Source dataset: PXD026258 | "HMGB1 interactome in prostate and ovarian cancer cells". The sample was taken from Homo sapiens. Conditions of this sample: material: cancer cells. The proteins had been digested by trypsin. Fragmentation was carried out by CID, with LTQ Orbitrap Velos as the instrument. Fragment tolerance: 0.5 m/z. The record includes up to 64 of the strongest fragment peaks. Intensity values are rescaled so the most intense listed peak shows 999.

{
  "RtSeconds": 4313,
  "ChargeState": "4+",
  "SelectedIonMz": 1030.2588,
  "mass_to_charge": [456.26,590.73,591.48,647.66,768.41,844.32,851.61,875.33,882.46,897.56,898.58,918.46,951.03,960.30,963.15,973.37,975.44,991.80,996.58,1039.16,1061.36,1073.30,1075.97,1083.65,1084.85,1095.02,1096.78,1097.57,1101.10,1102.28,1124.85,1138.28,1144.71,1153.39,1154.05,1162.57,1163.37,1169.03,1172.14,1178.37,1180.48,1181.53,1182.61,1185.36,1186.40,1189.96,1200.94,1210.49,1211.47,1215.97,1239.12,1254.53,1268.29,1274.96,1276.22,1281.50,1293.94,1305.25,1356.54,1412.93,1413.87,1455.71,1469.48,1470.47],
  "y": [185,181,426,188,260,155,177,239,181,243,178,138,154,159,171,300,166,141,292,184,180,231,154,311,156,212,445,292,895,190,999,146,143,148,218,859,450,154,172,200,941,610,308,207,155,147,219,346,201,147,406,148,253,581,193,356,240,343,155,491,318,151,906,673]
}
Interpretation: YLQDLLAWVEENQHRVDGAEWGVDLPSVEAQLGSHR at M+1 - fairly confident, 85%
Mods: none
Explained intensity: 44%
Bond coverage: 13 of 35
Species: Homo sapiens
Measured neutral mass: 4117.006 Da (M+1 peak)
Order taken from the database: Y1-L5, V9-E10, E11-H14, R15-D24, A30-L32, G33-R36
Marked peaks: [(456.26, "y4"), (768.41, "y7"), (897.56, "y8"), (996.58, "y9"), (1083.65, "y10"), (1180.48, "y11"), (1293.94, "y12"), (647.66, "y12++"), (1189.96, "y22++"), (963.15, "y26+++"), (1039.16, "y28+++"), (1101.10, "y29+++"), (1124.85, "y30+++"), (1162.57, "y31+++"), (1412.93, "b24++"), (1469.48, "b25++"), (1268.29, "b21-H2O++"), (898.58, "y8 isotope"), (1084.85, "y10 isotope"), (1181.53, "y11 isotope")]